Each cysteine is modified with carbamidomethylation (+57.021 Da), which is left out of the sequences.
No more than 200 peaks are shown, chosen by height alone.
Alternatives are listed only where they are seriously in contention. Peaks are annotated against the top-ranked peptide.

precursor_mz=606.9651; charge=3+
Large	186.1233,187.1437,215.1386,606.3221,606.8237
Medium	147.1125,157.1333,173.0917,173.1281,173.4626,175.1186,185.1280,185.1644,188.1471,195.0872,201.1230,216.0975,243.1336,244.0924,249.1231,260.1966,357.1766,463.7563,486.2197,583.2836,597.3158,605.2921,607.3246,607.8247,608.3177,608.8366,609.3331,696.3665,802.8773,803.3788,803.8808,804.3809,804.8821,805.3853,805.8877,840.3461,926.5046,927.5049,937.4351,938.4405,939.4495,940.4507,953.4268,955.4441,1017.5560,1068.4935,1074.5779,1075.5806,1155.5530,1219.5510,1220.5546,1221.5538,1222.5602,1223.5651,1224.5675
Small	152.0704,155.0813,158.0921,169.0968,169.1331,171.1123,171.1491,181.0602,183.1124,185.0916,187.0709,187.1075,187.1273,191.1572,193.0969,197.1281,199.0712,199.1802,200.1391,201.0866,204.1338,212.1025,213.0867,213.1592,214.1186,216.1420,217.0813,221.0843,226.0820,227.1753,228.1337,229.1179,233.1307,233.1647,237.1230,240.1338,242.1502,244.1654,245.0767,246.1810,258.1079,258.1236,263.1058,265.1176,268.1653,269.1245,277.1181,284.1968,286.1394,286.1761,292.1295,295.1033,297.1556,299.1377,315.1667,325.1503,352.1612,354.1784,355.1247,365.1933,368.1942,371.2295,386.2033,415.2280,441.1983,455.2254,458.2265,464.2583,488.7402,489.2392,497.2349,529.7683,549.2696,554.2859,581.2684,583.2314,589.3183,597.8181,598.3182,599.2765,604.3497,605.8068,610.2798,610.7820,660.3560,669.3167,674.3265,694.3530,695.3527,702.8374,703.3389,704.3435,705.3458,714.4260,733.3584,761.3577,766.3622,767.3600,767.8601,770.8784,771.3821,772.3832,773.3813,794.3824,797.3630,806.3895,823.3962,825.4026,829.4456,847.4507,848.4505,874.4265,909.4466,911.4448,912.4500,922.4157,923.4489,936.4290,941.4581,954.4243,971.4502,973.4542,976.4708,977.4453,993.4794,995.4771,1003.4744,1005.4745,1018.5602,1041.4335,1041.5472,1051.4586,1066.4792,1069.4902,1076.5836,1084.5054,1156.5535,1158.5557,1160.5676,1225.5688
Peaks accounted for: 147.1125 = y1 +K | 260.1966 = y2 +L | 589.3183 = y5 +AEE | 660.3560 = y6 +A | 936.4290 = y8 +M(ox)E | 1051.4586 = y9 +D | 1219.5510 = y11 +PA | 610.2798 = y11^2+ | 674.3265 = y12^2+ +K | 702.8374 = y13^2+ +G | 767.3600 = y14^2+ +E | 802.8773 = y15^2+ +A | 215.1386 = b2 +TI | 286.1761 = b3 +A | 371.2295 = y3-H2O | 1155.5530 = y11-CH4SO | 770.8784 = y15-CH4SO^2+ | 197.1281 = b2-H2O | 268.1653 = b3-H2O | 187.1437 = a2 | 258.1079 = int(AEG) | 297.1556 = int(EGK-H2O) | 315.1667 = int(EGK) | 386.2033 = int(AEGK) | 188.1471 = a2 isotope | 216.1420 = b2 isotope | 610.7820 = y11^2+ isotope | 703.3389 = y13^2+ isotope | 767.8601 = y14^2+ isotope | 771.3821 = y15-CH4SO^2+ isotope | 803.3788 = y15^2+ isotope | 803.8808 = y15^2+ 2nd isotope | 804.3809 = y15^2+ 3rd isotope | 1156.5535 = y11-CH4SO isotope | 1220.5546 = y11 isotope | 1221.5538 = y11 2nd isotope | 1222.5602 = y11 3rd isotope
Best candidate: TIAEGKPADM(ox)EAAEELK
Confidence in the match: 99%
Modified residues: oxidation on M10; Elemental formula: C76H127N19O30S; Share of listed intensity explained: 29%; Cleavages seen: 11 of 16; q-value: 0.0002; Measured neutral mass: 1817.873 Da; Residues whose order the peaks leave open: T1-I2, P7-A8, M10-E11, A13-E15

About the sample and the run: Proteolysis was carried out with trypsin. Acquisition details: instrument Orbitrap Fusion, fragmentation HCD.